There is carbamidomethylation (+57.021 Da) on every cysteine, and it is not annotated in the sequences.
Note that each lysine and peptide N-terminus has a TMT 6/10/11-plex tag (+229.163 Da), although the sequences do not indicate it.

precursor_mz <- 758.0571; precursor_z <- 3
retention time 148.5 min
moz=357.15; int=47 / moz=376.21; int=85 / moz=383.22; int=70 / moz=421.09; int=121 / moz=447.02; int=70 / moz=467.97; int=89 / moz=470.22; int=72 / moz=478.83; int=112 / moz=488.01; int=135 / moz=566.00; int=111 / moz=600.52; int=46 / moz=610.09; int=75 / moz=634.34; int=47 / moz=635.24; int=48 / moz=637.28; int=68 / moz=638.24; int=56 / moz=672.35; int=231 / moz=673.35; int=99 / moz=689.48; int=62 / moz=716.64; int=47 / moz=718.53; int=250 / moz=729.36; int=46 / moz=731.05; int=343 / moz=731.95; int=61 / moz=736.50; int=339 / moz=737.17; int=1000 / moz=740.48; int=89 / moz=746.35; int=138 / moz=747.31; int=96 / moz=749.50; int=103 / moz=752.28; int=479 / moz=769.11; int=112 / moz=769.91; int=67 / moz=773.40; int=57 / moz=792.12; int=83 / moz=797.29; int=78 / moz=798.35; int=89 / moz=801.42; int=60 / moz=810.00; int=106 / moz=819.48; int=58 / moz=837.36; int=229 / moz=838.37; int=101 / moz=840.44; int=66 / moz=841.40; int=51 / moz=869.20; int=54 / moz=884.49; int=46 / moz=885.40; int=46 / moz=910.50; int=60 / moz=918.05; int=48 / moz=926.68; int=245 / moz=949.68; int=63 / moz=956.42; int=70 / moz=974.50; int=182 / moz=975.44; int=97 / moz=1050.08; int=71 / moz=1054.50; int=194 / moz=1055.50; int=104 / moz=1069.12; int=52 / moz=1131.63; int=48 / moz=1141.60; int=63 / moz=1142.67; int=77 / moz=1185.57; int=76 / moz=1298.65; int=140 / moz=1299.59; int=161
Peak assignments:
- 421.09: y3
- 637.28: y5
- 672.35: b4
- 673.35: b4 M+1
- 718.53: b11(2+)
- 736.50: y6
- 769.11: b12(2+)
- 837.36: y7
- 838.37: y7 M+1
- 840.44: b6
- 926.68: b15(2+)
- 956.42: y8-H2O
- 974.50: y8
- 975.44: y8 M+1
- 1054.50: b8
- 1055.50: b8 M+1
- 1185.57: b9
- 1298.65: b10
Putative peptide: ALEEPAVDMLHTVTDM(ox)VR [99%]
Elemental formula: C94[13C]4H163N24[15N]O32S2
Precursor mass error: +2.3 ppm
Bond coverage: 9 of 17
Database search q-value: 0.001
Species: Homo sapiens
Stretches of unproven order: A1-E4, P5-A6, V7-D8, T14-D15, M16-R18

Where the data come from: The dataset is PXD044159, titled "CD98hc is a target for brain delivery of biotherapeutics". Sample from Homo sapiens. The protease here was trypsin. Mass spectrometer: Orbitrap Fusion. Fragmentation method: CID. MS2 resolution: low (0.5 m/z tolerance).